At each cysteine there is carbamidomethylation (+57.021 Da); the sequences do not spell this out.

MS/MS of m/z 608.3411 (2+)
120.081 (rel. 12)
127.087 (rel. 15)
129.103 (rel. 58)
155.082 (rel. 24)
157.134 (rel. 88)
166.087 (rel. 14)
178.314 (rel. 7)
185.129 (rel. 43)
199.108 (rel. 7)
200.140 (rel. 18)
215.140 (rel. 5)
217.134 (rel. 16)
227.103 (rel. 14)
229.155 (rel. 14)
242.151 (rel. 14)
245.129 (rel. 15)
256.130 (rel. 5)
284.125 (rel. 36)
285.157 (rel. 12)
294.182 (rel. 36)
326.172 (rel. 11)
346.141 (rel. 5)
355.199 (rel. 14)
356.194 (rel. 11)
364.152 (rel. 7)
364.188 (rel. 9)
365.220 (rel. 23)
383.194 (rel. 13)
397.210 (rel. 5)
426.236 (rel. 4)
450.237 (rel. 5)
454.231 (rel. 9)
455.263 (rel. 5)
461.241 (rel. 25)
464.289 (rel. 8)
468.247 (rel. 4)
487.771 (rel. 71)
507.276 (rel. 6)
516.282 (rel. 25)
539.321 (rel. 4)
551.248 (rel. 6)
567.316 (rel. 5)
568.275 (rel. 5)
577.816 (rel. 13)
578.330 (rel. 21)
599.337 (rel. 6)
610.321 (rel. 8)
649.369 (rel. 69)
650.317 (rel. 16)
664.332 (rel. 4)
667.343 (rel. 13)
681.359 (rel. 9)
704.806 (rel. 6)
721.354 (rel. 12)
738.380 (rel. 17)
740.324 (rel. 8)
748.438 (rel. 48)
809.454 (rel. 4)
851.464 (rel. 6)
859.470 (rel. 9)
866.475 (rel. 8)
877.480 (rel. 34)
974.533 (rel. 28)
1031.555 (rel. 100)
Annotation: y_1 at 166.09, y_2 at 294.18, y_3 at 365.22, y_4 at 464.29, y_5 at 578.33, y_6 at 649.37, y_7 at 748.44, y_8 at 877.48, y_9 at 974.53, y_9²⁺ at 487.77, y_10 at 1031.56, y_10²⁺ at 516.28, b_2 at 185.13, b_3 at 242.15, b_5 at 468.25, b_6 at 567.32, b_9 at 851.46, y_8-H2O at 859.47, y_10-H2O²⁺ at 507.28, b_5-H2O at 450.24, a_2 at 157.13, a_6 at 539.32, precursor-H2O²⁺ at 599.34, internal GP-CO at 127.09, internal GP at 155.08, internal PE-CO at 199.11, internal AK at 200.14, internal PE at 227.10, internal GPE at 284.13, internal VAN at 285.16, internal PEV at 326.17, internal ANVA at 356.19, internal GPEV at 383.19, internal LGPE at 397.21, internal PEVANV at 610.32, imm F at 120.08
Interpretation: ALGPEVANVAKF
Probability: 99%
PTMs: none
Chemical formula: C56H90N14O16
Mass error: +1.4 ppm
Share of listed intensity explained: 73%
Backbone bonds with an ion: 10 of 11
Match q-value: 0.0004
Taxon: Homo sapiens
Measured neutral mass: 1214.668 Da
Order taken from the database: A1-L2

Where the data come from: Sample organism: Homo sapiens. Proteins were cut into peptides with chymotrypsin. Fragmentation | HCD.